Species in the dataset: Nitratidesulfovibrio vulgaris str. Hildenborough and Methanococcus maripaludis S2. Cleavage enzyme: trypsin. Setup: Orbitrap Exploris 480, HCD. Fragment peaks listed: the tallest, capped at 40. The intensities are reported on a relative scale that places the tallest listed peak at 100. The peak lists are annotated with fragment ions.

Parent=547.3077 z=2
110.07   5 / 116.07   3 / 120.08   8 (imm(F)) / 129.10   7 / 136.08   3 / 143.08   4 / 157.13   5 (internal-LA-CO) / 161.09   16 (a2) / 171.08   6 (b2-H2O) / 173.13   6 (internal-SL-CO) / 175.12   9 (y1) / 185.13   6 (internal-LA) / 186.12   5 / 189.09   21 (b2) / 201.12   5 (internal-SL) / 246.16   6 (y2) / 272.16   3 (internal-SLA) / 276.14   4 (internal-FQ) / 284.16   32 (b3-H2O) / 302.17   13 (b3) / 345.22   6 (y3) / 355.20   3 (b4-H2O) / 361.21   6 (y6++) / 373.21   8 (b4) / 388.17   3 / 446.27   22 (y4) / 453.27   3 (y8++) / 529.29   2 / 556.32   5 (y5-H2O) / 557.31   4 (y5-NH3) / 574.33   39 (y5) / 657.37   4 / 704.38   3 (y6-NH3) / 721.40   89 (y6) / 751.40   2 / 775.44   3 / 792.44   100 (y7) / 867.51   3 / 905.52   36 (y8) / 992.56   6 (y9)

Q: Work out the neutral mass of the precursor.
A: It is 1092.601 Da, since (m/z − 1.00728) × 2 gives that value.

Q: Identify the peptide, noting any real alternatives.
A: TSLAFQTVAR
Estimated probability: 0.99